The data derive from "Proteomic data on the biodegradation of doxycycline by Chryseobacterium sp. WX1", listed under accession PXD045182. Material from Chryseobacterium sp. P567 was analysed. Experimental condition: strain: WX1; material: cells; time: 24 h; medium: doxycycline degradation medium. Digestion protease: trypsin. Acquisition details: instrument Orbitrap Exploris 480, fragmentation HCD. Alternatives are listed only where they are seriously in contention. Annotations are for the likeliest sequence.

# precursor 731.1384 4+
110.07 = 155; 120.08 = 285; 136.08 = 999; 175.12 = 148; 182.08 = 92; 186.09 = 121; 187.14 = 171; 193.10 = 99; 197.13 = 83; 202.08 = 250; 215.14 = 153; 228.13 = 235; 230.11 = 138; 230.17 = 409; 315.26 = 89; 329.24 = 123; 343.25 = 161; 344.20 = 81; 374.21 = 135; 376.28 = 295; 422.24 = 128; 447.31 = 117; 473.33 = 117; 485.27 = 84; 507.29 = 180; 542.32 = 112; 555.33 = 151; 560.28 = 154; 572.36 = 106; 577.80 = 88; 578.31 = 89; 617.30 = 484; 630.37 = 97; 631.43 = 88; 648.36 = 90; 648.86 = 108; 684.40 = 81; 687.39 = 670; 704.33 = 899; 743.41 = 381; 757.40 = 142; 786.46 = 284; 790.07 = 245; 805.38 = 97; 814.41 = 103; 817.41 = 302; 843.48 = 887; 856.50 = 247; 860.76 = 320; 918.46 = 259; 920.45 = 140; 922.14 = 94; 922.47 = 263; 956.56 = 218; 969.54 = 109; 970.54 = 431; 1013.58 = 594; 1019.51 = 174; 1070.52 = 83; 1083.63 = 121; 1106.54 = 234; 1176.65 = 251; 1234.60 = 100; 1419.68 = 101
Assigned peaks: 376.28 = y1, 447.31 = y2, 631.43 = y4, 577.80 = y8 2+, 343.25 = b1, 555.33 = b3, 1083.63 = b8, 542.32 = b8 2+, 648.36 = b10 2+, 315.26 = a1, 230.17 = tag ion, 578.31 = y8 2+ iso1, 648.86 = b10 2+ iso1
Best hit: (tmt)-LPDAITSRPDELTEGEWEALAK(tmt) plus a sodium ion in place of a proton (+21.982 Da), site not determined
Match confidence: 40%
Alternatives: none in contention
Precursor neutral mass: 2920.524 Da